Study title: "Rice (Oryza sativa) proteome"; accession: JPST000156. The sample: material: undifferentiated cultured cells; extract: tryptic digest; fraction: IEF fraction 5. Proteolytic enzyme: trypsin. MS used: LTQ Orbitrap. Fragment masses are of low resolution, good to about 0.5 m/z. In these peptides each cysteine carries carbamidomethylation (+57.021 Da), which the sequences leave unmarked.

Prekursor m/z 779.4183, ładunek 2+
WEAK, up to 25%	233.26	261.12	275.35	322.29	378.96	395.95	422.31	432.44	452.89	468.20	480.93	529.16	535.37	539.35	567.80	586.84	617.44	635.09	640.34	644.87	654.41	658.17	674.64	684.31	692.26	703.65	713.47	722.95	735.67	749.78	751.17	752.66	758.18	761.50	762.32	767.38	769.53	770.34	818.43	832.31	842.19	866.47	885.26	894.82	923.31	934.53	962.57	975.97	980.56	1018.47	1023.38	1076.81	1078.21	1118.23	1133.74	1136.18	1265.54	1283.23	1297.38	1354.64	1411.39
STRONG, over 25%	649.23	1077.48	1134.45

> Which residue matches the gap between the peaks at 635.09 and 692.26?
The spacing of 57.17 matches glycine (G), whose residue mass is 57.02.

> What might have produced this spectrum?
LFYGPGGPYALFAGK (high, 99%)

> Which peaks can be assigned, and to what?
261.12 b2
480.93 b4
539.35 y11^2
567.80 y12^2
635.09 b6
649.23 y13^2
692.26 b7
722.95 y14^2
770.34 precursor-H2O^2
866.47 y8
923.31 y9
980.56 y10
1023.38 b10
1077.48 y11
1134.45 y12
1136.18 b11
1265.54 b12-H2O
1297.38 y13
1354.64 b13
1411.39 b14

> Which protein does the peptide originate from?
Membrane steroid-binding protein 2 (MSBP2, Q9FVZ9), residues 154 to 168.

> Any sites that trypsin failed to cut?
No missed sites.

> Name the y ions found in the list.
y8, y9, y10, y11, y12, y13 and y14.